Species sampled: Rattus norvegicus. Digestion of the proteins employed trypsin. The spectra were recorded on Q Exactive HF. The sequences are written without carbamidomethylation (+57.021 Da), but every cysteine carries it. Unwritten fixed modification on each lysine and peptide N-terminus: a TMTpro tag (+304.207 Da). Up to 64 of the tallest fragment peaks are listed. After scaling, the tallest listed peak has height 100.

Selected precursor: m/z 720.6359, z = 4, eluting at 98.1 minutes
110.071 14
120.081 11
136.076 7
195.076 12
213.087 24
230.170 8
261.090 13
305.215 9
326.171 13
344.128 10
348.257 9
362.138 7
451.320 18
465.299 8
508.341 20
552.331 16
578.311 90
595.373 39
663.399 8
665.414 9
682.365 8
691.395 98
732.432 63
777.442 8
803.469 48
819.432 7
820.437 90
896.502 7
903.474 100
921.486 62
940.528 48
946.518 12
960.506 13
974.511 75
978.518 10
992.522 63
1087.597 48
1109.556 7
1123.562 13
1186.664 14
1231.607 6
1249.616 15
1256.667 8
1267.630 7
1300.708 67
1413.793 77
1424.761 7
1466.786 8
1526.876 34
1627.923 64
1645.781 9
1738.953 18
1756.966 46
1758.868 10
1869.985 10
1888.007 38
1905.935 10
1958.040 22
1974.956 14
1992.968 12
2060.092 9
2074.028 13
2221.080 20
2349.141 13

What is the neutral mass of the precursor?
(m/z − 1.00728) × 4 = 2878.514 Da.

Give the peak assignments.
110.07 = imm(H), 120.08 = imm(F), 261.09 = internal-ME, 305.22 = whole tag, 344.13 = internal-MET-H2O, 362.14 = internal-MET, 451.32 = y(1), 508.34 = y(2), 578.31 = b(3), 595.37 = y(3), 663.40 = a(4), 691.40 = b(4), 732.43 = y(4), 803.47 = y(5), 820.44 = b(5), 903.47 = b(6)-H2O, 921.49 = b(6), 940.53 = y(6), 960.51 = precursor^3+, 974.51 = b(7)-H2O, 992.52 = b(7), 1087.60 = y(7), 1123.56 = b(8), 1186.66 = y(8), 1300.71 = y(9), 1413.79 = y(10), 1526.88 = y(11), 1627.92 = y(12), 1738.95 = y(13)-H2O, 1756.97 = y(13), 1869.99 = y(14)-H2O, 1888.01 = y(14), 2060.09 = y(16)

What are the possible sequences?
#1 GSELETAMETLINVFHAHSGK | 0.99

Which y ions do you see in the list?
y1, y2, y3, y4, y5, y6, y7, y8, y9, y10, y11, y12, y13, y14 and y16.

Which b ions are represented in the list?
b3, b4, b5, b6, b7 and b8.